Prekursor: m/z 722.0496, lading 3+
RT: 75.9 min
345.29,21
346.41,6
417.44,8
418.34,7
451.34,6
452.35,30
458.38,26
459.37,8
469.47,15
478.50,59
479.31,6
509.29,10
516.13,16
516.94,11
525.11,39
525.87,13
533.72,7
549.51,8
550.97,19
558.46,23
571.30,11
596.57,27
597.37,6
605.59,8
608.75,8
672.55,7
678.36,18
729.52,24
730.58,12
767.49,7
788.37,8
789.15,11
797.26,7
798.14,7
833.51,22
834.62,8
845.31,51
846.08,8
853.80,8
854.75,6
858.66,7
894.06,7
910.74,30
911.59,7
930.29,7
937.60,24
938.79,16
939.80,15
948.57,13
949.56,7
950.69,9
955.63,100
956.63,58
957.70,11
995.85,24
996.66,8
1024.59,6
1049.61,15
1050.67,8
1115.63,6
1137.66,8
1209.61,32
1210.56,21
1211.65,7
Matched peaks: y3 +GLR at 345.29; y4 +L at 458.38; y6 +TI at 672.55; y7 +G at 729.52; y8 +E at 858.66; y9 +P at 955.63; y9++ at 478.50; y10 +C[Carbamidomethyl] at 1115.63; y10++ at 558.46; b1 +[iTRAQ8plex]-F at 452.35; b2 +G at 509.29; b5 +PNL at 833.51; b5++ at 417.44; b6 +D at 948.57; b7 +T at 1049.61; b8 +C[Carbamidomethyl] at 1209.61; b8++ at 605.59; b14++ at 910.74; b16++ +GL at 995.85; y9-H2O at 937.60; y9-H2O++ at 469.47; y10-H2O++ at 549.51; b8-H2O++ at 596.57; b13-H2O++ at 845.31; y4 iso1 at 459.37; y7 iso1 at 730.58; b5 iso1 at 834.62; y9-H2O iso1 at 938.79; b6 iso1 at 949.56; y9 iso1 at 956.63; b7 iso1 at 1050.67; b8 iso1 at 1210.56
Plausible peptides: {"[iTRAQ8plex]-FGPNLDTC[Carbamidomethyl]PEGTILGLR": "99%"}
PTMs: an iTRAQ 8-plex tag on the N-terminus and carbamidomethylation on C8; Elemental formula: C88[13C]7H154N25[15N]O29S; Theoretical neutral mass: 2163.1301 Da; Precursor mass error: -1.4 ppm; Protein: Neuralized-like protein 4 (Neurl4, D4A198); Precursor neutral mass: 2163.127 Da

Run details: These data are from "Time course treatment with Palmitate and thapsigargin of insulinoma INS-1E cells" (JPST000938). Taxon: Rattus rattus. The sample: material: INS-1E insulinoma cells; strain: INS-1E. The proteins were cleaved with trypsin. These are CID spectra acquired on LTQ Orbitrap Velos. Fragment masses are of low resolution, good to about 0.5 m/z.